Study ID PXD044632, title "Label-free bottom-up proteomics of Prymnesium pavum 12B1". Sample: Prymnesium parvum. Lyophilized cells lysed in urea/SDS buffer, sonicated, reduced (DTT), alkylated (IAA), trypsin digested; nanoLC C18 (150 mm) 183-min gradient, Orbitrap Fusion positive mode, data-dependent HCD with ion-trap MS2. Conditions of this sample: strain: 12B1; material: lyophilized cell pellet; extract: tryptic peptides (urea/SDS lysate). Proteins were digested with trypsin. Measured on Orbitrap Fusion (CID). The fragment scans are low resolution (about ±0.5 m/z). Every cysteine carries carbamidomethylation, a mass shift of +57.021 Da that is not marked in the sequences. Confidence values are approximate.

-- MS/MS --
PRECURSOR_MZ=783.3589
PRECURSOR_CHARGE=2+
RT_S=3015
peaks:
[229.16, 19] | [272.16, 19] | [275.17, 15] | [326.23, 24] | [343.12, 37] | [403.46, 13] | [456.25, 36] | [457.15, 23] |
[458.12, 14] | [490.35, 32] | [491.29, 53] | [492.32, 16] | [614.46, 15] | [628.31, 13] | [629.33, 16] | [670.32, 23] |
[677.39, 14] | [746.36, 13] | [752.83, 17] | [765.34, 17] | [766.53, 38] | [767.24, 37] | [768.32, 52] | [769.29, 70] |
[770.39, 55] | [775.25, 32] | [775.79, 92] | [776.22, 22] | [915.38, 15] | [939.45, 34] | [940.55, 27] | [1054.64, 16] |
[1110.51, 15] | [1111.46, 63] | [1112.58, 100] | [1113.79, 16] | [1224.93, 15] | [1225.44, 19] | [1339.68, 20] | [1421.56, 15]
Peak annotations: y2 at 275.17, y4 at 490.35, y6 at 768.32, y10 at 1110.51, b2 at 229.16, b3 at 343.12, b4 at 456.25, b6 at 628.31, b3-NH3 at 326.23, precursor-NH3²⁺ at 775.25
Rank 1: NNNLGDGIDYSQQK
Chance of being right: 0.99
Not ruled out: none found
Modified residues: none; Elemental formula: C64H100N20O26; Theoretical neutral mass: 1564.7118 Da; Mass error: -5.4 ppm; Backbone bonds with an ion: 7 of 13; From protein: Uncharacterized protein (AB1Y20_007605, A0AB34IVV2); Position in protein: 258-271; Organism: Prymnesium parvum; Neutral mass: 1564.703 Da; Order not shown by the fragments: G5-D6, G7-I8, D9-Y10, S11-Q12, Q13-K14